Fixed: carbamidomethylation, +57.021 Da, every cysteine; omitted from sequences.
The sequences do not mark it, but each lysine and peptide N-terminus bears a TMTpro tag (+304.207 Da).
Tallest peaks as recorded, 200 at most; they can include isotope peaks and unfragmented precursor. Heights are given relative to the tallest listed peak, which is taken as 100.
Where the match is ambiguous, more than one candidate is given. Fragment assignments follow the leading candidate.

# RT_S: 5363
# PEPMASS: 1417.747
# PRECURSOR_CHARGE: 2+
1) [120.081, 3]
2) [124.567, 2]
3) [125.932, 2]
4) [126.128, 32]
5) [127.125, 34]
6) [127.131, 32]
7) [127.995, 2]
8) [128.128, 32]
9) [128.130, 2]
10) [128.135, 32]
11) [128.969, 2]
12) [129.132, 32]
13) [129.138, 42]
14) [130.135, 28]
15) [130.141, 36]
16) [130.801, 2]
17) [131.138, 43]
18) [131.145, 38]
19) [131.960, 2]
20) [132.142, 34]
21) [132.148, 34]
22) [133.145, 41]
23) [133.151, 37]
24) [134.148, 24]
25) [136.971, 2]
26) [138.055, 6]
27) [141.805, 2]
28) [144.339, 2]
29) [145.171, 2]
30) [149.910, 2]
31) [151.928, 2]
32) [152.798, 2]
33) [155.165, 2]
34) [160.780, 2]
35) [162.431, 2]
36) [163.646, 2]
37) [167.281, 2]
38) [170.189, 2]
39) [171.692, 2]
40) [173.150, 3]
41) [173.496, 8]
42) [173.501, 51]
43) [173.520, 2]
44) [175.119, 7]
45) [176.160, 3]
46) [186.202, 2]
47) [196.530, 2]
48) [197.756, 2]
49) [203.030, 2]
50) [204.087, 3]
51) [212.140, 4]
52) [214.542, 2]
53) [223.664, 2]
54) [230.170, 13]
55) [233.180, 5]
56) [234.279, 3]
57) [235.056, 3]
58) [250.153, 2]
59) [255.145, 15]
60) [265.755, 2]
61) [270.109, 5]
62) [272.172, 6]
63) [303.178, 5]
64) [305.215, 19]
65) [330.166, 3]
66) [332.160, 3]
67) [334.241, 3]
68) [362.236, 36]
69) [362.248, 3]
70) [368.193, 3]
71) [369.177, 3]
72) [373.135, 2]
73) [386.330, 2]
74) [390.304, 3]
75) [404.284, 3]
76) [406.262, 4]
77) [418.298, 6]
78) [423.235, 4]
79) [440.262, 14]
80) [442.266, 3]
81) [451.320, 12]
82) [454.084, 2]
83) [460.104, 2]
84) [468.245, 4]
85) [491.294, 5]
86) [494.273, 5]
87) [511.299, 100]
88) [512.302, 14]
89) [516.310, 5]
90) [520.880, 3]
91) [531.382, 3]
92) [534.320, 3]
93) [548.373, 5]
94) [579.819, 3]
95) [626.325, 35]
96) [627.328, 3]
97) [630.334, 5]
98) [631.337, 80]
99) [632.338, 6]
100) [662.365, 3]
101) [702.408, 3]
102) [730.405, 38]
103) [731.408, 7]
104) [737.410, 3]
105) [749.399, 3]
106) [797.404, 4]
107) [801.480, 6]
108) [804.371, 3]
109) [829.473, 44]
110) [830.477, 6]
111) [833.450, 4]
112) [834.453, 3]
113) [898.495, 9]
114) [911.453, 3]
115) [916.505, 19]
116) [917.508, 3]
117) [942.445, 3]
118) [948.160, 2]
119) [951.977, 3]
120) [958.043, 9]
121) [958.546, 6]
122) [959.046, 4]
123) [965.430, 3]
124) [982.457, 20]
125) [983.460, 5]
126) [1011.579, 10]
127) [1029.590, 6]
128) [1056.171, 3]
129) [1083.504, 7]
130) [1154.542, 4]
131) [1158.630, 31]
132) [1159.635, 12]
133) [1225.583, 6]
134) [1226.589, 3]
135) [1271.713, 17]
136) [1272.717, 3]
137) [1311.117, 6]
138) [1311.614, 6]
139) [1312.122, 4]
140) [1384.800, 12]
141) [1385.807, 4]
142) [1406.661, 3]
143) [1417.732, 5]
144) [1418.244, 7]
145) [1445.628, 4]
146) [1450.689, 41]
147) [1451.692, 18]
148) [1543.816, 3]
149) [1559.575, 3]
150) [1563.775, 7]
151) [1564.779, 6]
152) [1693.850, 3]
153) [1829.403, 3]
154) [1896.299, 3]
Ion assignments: y1 (175.119) | y2 (272.172) | y4 (440.262) | y5 (511.299) | y6 (626.325) | y10 (982.457) | y11 (1083.504) | y12 (1154.542) | y13 (1225.583) | y16 (1450.689) | y17 (1563.775) | b1 (362.236) | b3 (516.310) | b4 (631.337) | b5 (730.405) | b6 (829.473) | b7 (916.505) | b8 (1029.590) | b9 (1158.630) | b10 (1271.713) | b11 (1384.800) | y2-NH3 (255.145) | y4-NH3 (423.235) | y5-NH3 (494.273) | y10-NH3 (965.430) | b7-H2O (898.495) | b8-H2O (1011.579) | a1 (334.241) | a5 (702.408) | a6 (801.480) | internal-PGD (270.109) | internal-SIE (330.166) | internal-PGAAA (368.193) | internal-PGDV (369.177) | internal-PGDVV (468.245) | whole tag (305.215) | reporter (126.128) | reporter (127.125) | reporter (127.131) | reporter (128.128) | reporter (128.130) | reporter (128.135) | reporter (129.132) | reporter (129.138) | reporter (130.135) | reporter (130.141) | reporter (131.138) | reporter (131.145) | reporter (132.142) | reporter (132.148) | reporter (133.145) | reporter (133.151) | reporter (134.148) | y5 isotope (512.302) | y6 isotope (627.328) | b4 isotope (632.338) | b5 isotope (731.408) | b6 isotope (830.477) | b7 isotope (917.508) | y10 isotope (983.460) | b9 isotope (1159.635) | y13 isotope (1226.589) | b10 isotope (1272.717) | b11 isotope (1385.807) | y16 isotope (1451.692) | y17 isotope (1564.779)
Proposed peptide: GPGDVVSIEILPGAAATPSGDDAPAPR, probability 99%
Modifications: only the fixed ones
Monoisotopic mass: 2833.4782 Da
Matched intensity: 79%
Bond coverage: 19 of 26
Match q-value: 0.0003
Protein: Formin-like 1 (Fmnl1, A0A8I5ZYX6)
Organism: Rattus norvegicus
Observed mass: 2833.479 Da
Order taken from the database: P2-G3, P12-A14, P18-D21, P24-A25

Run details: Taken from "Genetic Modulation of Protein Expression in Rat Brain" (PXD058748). The sample under study is from Rattus norvegicus. Conditions of this sample: material: whole brain. Proteolysis was carried out with trypsin. Which instrument and fragmentation? Orbitrap Fusion and HCD.